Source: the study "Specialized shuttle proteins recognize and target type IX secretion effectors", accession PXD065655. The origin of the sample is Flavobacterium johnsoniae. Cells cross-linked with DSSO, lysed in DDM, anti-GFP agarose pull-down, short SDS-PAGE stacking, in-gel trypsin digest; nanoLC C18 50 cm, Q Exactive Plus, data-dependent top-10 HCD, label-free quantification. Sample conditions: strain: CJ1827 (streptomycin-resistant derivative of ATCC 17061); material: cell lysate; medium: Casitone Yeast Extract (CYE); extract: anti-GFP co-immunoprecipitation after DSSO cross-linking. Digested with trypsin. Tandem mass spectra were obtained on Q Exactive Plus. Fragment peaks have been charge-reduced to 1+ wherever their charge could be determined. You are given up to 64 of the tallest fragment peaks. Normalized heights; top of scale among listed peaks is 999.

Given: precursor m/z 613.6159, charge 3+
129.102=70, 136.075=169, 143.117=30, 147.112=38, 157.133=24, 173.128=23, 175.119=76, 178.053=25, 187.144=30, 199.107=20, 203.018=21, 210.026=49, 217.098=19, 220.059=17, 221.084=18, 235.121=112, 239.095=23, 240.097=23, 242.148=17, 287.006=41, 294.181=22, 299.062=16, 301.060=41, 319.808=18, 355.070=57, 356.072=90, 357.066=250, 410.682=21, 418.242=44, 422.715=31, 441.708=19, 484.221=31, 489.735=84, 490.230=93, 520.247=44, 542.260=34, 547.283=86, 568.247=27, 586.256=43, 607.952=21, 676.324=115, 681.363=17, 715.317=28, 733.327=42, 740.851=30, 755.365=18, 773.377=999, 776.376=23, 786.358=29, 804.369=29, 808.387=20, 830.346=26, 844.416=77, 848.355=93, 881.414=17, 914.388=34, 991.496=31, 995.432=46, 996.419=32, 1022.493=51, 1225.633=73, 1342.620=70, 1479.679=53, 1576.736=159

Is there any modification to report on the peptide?
No modifications to list.

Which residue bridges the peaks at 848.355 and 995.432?
The residue mass of phenylalanine (F) is 147.068, which matches the gap of 147.077.

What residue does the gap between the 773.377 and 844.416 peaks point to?
Measured gap 71.039 versus residue mass 71.037: a match to alanine (A).

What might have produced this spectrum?
FDPHTSYFAPEEKDR, 0.99

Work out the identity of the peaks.
773.377 y(6); 136.075 Y immonium; 1576.736 y(13); 676.324 y(5); 848.355 b(7); 547.283 y(4); 844.416 y(7); 175.119 y(1); 1342.620 y(11); 1479.679 y(12); 995.432 b(8); 418.242 y(3); 733.327 int. PHTSYF; 422.715 y(7) 2+; 830.346 b(7)-H2O; 755.365 y(6)-H2O

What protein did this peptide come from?
Tail-specific protease (BKM63_08145, A0A1J7CML4), residues 244 to 258 (not unique: other genes encoding it, 1).

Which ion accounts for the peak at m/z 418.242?
Ion y(3) is the peak at m/z 418.242: the last 3 residues (KDR), charge 1+.

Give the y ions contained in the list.
y1, y3, y4, y5, y6, y7, y11, y12 and y13.

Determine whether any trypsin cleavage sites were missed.
1 missed: after K13.